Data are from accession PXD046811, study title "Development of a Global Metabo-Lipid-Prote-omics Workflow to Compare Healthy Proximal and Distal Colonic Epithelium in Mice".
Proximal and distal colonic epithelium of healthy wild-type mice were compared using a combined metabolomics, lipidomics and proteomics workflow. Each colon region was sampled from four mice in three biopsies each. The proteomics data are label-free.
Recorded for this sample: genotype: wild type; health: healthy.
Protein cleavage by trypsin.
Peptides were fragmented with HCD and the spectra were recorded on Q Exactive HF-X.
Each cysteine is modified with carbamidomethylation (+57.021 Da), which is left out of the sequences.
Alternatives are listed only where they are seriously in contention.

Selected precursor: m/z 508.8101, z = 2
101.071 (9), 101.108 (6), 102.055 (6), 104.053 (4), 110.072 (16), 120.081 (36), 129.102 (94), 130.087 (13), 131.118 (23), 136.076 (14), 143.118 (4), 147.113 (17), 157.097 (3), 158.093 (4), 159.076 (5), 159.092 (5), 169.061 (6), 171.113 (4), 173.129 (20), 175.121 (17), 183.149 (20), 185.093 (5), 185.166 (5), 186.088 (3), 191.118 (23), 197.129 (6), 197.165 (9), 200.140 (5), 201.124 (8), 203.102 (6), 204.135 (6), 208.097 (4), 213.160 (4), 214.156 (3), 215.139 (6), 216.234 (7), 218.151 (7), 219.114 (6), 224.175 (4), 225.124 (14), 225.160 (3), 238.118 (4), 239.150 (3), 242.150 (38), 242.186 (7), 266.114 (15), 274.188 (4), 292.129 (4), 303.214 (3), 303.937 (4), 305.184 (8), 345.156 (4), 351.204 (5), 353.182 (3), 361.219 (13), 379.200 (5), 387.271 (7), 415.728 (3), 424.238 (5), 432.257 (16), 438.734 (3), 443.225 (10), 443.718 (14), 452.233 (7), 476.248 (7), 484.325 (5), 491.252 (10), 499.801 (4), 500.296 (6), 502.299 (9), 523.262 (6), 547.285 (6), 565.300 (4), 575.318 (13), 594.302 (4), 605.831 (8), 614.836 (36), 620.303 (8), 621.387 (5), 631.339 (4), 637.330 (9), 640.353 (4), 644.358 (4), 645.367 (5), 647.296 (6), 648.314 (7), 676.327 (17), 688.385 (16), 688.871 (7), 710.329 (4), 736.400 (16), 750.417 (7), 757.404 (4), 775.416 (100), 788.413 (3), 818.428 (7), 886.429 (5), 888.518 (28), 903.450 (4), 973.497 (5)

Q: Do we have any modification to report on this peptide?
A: Modifications to report: none.

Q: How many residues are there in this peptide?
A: Its length is 9 residues.

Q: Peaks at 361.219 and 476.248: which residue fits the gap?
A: The step is 115.029; aspartate (D) has residue mass 115.027 and matches it.

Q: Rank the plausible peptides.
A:
* KLSLVDVSR (99%)

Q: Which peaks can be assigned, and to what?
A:
* 175.121 = y1
* 361.219 = y3
* 476.248 = y4
* 575.318 = y5
* 888.518 = y8
* 242.186 = b2
* 158.093 = y1-17
* 224.175 = b2-18
* 225.160 = b2-17
* 101.108 = a1
* 499.801 = prec-18^2
* 500.296 = prec-17^2

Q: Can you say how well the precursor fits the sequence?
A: By calculation the m/z is 508.8086, which means an error of +3.0 ppm.

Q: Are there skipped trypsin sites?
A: The peptide has 1, after K1.

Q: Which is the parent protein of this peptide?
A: SPRY domain-containing protein 4 (Spryd4, Q91WK1), residues 161 to 169.

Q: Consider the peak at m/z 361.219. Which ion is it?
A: m/z 361.219 is identified as y3, representing the last 3 residues (VSR), charge 1+.